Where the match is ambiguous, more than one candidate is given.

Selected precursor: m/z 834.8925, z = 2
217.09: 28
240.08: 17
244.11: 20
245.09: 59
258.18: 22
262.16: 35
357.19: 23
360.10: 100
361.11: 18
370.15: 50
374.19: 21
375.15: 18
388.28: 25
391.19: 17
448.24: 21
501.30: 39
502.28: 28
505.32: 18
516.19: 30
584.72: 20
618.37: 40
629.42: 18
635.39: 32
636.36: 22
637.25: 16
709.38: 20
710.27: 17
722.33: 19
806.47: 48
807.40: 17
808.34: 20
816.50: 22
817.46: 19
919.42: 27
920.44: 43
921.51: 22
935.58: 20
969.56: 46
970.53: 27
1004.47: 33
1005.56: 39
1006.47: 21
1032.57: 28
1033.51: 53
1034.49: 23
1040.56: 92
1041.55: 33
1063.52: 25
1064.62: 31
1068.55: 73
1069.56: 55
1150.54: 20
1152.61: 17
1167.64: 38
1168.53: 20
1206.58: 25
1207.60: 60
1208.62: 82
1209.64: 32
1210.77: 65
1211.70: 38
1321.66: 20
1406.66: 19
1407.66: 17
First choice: DEDVGIAYGMGLTAEK (0.99)
Formula: C71H113N17O27S
Bond coverage: 10 of 15
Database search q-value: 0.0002
Neutral mass: 1667.770 Da
Identified fragments:
217.09: 28 [a2]
240.08: 17 [?]
244.11: 20 [?]
245.09: 59 [b2]
258.18: 22 [y2-H2O]
262.16: 35 [?]
357.19: 23 [?]
360.10: 100 [b3]
361.11: 18 [b3 13C]
370.15: 50 [?]
374.19: 21 [?]
375.15: 18 [?]
388.28: 25 [?]
391.19: 17 [?]
448.24: 21 [y4]
501.30: 39 [?]
502.28: 28 [?]
505.32: 18 [?]
516.19: 30 [b5]
584.72: 20 [?]
618.37: 40 [y6]
629.42: 18 [b6]
635.39: 32 [?]
636.36: 22 [?]
637.25: 16 [?]
709.38: 20 [?]
710.27: 17 [?]
722.33: 19 [?]
806.47: 48 [y8]
807.40: 17 [y8 13C]
808.34: 20 [?]
816.50: 22 [?]
817.46: 19 [?]
919.42: 27 [?]
920.44: 43 [b9]
921.51: 22 [b9 13C]
935.58: 20 [?]
969.56: 46 [y9]
970.53: 27 [y9 13C]
1004.47: 33 [?]
1005.56: 39 [?]
1006.47: 21 [?]
1032.57: 28 [?]
1033.51: 53 [b10-H2O]
1034.49: 23 [b10-H2O 13C]
1040.56: 92 [y10]
1041.55: 33 [y10 13C]
1063.52: 25 [?]
1064.62: 31 [?]
1068.55: 73 [?]
1069.56: 55 [?]
1150.54: 20 [?]
1152.61: 17 [?]
1167.64: 38 [?]
1168.53: 20 [?]
1206.58: 25 [?]
1207.60: 60 [?]
1208.62: 82 [?]
1209.64: 32 [?]
1210.77: 65 [y12]
1211.70: 38 [y12 13C]
1321.66: 20 [?]
1406.66: 19 [?]
1407.66: 17 [?]

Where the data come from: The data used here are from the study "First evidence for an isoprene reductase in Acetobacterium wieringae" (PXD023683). Protease for the digest: trypsin. Mass spectrometer Orbitrap Fusion Lumos, fragmentation HCD. Fragment masses are of low resolution, good to about 0.5 m/z.